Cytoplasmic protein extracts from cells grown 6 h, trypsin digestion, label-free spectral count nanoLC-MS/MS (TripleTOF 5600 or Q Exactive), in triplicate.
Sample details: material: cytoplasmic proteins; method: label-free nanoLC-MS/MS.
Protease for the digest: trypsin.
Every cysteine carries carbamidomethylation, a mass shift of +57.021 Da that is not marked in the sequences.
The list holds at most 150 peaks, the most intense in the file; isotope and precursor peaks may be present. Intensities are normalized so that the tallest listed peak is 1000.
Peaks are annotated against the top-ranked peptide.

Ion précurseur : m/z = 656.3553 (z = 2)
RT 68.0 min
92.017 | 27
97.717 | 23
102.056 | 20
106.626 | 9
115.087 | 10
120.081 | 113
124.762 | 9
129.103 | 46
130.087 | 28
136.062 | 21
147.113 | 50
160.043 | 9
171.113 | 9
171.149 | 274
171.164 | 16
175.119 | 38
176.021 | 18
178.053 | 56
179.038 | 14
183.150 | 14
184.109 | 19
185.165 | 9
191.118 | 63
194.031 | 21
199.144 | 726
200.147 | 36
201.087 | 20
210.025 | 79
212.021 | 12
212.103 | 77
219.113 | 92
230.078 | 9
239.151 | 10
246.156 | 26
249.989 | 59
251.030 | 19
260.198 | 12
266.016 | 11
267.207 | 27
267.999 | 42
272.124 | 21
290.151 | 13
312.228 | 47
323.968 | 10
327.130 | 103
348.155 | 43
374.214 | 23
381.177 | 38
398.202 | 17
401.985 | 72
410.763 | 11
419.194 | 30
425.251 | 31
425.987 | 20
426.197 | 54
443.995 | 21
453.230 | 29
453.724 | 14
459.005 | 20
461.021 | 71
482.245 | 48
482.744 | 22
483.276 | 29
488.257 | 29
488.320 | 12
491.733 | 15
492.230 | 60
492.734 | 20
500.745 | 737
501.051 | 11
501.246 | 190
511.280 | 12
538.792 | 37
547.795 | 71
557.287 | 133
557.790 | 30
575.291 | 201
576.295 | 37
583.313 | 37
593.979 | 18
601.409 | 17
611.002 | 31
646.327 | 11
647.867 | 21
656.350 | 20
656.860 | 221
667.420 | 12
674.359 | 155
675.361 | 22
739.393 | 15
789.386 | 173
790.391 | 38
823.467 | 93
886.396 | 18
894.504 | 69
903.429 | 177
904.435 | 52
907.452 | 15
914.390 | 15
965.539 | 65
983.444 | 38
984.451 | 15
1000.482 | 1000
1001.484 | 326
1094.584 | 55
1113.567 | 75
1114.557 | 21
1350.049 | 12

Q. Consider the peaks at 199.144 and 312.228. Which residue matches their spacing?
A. The observed gap, 113.084, agrees with the residue mass of leucine or isoleucine (L/I), 113.084.

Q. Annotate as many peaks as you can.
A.
ion	m/z
y1 +R	175.119
y2 +A	246.156
y3 +Q	374.214
y4 +N	488.257
y5 +S	575.291
y6 +V	674.359
y7 +D	789.386
y8 +N	903.429
y9 +P	1000.482
y9^2	500.745
y10 +I	1113.567
y10^2	557.287
b2 +VV	199.144
b3 +I	312.228
y8-NH3	886.396
y9-NH3^2	492.230
a2	171.149
internal-PN-CO	184.109
internal-PN	212.103
internal-ND	230.078
internal-PND	327.130
internal-PNDV	426.197
b2 M+1	200.147
y9-NH3^2 M+1	492.734
y9^2 M+1	501.246
y10^2 M+1	557.790
y5 M+1	576.295
y6 M+1	675.361
y7 M+1	790.391
y8 M+1	904.435
y9 M+1	1001.484

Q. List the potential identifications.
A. VVIPNDVSNQAR - 99%
Probable co-eluting peptide: FAEAAGGKGYTIK/2 at m/z 656.85, with y1 147.113, b2 219.113, y2 260.198, b3 348.155, b4 419.194, y8 823.467, y9 894.504, y10 965.539, y11 1094.584